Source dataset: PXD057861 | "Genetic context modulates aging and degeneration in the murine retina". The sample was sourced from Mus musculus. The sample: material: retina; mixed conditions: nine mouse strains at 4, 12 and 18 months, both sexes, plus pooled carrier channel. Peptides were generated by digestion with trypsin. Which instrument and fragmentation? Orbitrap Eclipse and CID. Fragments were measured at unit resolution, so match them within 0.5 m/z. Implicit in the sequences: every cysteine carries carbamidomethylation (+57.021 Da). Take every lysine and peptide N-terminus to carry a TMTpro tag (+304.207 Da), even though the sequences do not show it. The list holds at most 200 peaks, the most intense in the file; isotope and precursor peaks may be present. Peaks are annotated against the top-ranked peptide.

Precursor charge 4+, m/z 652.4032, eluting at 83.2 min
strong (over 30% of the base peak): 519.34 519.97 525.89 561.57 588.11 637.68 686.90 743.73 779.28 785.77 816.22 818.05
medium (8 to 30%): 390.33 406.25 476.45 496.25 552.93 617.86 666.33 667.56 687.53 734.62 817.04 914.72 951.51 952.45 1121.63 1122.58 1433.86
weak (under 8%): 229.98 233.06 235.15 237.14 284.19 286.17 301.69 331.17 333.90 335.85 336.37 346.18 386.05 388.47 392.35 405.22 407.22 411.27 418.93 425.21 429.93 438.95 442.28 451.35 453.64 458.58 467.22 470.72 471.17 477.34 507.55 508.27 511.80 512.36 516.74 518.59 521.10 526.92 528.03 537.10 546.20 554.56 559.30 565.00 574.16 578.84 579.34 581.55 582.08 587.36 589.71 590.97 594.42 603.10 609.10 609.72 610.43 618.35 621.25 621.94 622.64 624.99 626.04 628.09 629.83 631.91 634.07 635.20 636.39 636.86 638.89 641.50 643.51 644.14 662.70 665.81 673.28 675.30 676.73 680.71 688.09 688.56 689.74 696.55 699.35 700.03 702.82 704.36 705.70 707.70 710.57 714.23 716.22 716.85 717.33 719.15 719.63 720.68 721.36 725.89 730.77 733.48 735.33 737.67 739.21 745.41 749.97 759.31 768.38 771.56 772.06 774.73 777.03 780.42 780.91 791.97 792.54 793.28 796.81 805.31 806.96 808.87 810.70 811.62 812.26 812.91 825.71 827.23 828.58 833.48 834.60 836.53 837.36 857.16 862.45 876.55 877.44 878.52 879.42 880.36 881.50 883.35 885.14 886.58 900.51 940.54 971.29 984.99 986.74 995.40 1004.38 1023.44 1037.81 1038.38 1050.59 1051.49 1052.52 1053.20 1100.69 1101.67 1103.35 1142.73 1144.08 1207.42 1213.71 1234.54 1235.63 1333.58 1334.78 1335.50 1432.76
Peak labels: 519.34 -> y4^2, 561.57 -> b8^2, 519.97 -> y9^3, 588.11 -> y5^2, 785.77 -> b12^2, 525.89 -> b7^2, 637.68 -> y6^2, 779.28 -> y9^2 or b4, 686.90 -> y7^2, 743.73 -> y8^2, 951.51 -> b6, 496.25 -> y8^3, 667.56 -> b10^2, 476.45 -> b6^2, 734.62 -> y15^3 or y8-H2O^2, 617.86 -> b9^2, 914.72 -> y12^2, 666.33 -> b3, 1121.63 -> b8, 390.33 -> b4^2, 406.25 -> b1, 952.45 -> b6 13C, 1122.58 -> b8 13C, 1432.76 -> b11, 1050.59 -> b7, 451.35 -> y1, 940.54 -> y3, 836.53 -> b5, 828.58 -> y10^2, 1051.49 -> b7 13C, 1037.81 -> y4, 1234.54 -> b9, 1235.63 -> b9 13C, 407.22 -> b1 13C, 837.36 -> b5 13C
Peptide matches:
- TPYLGDVAIVVHPGKK (0.99)
Formula: C103[13C]21H203N23[15N]6O30; Mass error: +2.3 ppm; Matched intensity: 59%; Backbone bonds with an ion: 13 of 15; Organism: Mus musculus; Neutral mass: 2605.584 Da; Residues whose order the peaks leave open: P2-Y3, G14-K15